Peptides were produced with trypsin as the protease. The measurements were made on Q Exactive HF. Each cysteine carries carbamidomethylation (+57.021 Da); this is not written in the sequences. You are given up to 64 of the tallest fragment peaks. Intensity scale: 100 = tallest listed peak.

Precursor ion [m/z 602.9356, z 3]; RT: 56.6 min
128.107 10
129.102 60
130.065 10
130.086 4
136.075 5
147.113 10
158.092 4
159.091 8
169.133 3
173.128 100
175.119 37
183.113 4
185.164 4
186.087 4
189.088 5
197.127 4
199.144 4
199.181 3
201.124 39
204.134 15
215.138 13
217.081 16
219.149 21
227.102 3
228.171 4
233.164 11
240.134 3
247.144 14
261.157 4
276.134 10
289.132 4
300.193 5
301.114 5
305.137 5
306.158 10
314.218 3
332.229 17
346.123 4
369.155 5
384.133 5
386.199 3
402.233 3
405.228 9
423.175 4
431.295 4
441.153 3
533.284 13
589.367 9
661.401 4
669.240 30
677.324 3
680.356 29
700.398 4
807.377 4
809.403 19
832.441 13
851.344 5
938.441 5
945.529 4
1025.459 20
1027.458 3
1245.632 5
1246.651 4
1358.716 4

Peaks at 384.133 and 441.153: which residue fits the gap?
Here the gap is 57.020, a match for glycine (G) with its residue mass of 57.021.

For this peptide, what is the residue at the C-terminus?
That is arginine (R).

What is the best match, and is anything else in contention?
DMHGGNGISEEFQVMR
Certainty: 0.99
Close rivals: n/a

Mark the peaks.
y1 at 175.119, y2 at 306.158, y3 at 405.228, y4 at 533.284, y5 at 680.356, y6 at 809.403, y7 at 938.441, y8 at 1025.459, b3 at 384.133, b4 at 441.153, b7 at 669.240, y1-NH3 at 158.092, y2-NH3 at 289.132, b9-H2O at 851.344, int SEE at 346.123

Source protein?
glutaryl-CoA dehydrogenase (ETF) (SAMN04488557_0199, A0A1I7MTX7, Hyphomicrobium facile), residues 347 to 362.

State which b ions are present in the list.
b3, b4 and b7.

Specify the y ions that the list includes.
y1, y2, y3, y4, y5, y6, y7 and y8.